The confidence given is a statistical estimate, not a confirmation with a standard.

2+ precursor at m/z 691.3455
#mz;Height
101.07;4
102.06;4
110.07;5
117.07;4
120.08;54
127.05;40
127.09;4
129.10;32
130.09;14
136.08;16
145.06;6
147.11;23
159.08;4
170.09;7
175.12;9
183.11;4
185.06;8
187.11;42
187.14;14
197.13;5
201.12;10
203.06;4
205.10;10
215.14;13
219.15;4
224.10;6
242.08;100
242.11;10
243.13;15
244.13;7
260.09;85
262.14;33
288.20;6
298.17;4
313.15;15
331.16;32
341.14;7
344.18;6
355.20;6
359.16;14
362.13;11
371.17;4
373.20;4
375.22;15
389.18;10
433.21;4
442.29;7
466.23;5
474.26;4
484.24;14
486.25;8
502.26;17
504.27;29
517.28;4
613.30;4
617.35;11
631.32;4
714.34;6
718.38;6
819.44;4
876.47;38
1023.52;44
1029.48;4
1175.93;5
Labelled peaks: y1 +K at 147.11, y2 +D at 262.14, y3 +I at 375.22, y4 +E at 504.27, y5 +I at 617.35, y7 +TT at 819.44, y8 +G at 876.47, y9 +F at 1023.52, b2 +GS at 145.06, b3 +D at 260.09, b4 +V at 359.16, y1-H2O at 129.10, y1-NH3 at 130.09, y2-H2O at 244.13, y4-H2O at 486.25, b2-H2O at 127.05, b3-H2O at 242.08, b4-H2O at 341.14, a2 at 117.07, a4 at 331.16, int GT at 159.08, int SD-H2O at 185.06, int TI-CO at 187.14, int TI-H2O at 197.13, int SD at 203.06, int FG at 205.10, int TI at 215.14, int IE at 243.13, int TIE at 344.18, int GTTI at 373.20, E immonium at 102.06, F immonium at 120.08
Candidate sequences:
1) GSDVFGTTIEIDK, 99%
Elemental formula: C60H96N14O23 | Monoisotopic mass: 1380.6773 Da | Precursor error: -0.6 ppm | Bonds covered: 10 of 12 | Source protein: Flagellar Assembly Protein A N-terminal region domain-containing protein (HMPREF9195_01537, A0AA87NLS8) | Protein positions: 402-414 | Neutral mass: 1380.676 Da

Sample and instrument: Conditions of this sample: material: cell pellet. Cleavage enzyme: trypsin. Spectra from Q Exactive.